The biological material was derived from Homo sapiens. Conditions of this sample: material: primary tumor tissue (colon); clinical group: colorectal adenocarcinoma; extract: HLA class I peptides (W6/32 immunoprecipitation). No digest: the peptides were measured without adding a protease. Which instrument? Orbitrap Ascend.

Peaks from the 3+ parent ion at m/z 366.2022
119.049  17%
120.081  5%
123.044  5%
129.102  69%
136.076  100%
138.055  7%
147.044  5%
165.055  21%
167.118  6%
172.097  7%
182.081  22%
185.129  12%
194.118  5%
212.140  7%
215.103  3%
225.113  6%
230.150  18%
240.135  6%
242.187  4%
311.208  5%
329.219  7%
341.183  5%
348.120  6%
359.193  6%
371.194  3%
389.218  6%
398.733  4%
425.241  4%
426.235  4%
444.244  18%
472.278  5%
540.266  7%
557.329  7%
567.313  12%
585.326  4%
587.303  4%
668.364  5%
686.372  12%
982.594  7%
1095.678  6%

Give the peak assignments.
[(136.076, "imm(Y)"), (182.081, "y1"), (212.140, "b2-H2O"), (215.103, "internal VD"), (230.150, "b2"), (242.187, "internal IK"), (311.208, "b3-H2O"), (329.219, "b3"), (341.183, "internal KET-H2O"), (359.193, "internal KET"), (398.733, "b7-H2O^2+"), (426.235, "b4-H2O"), (444.244, "b4"), (472.278, "internal IKET"), (540.266, "y4"), (557.329, "b5")]

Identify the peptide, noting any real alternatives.
#1 TKVDIKETY (0.99)

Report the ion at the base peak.
Ion: imm(Y). m/z: 136.076. Corresponds to the immonium ion of tyrosine.

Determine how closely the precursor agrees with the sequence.
By calculation the m/z is 366.2010, which means an error of +3.3 ppm.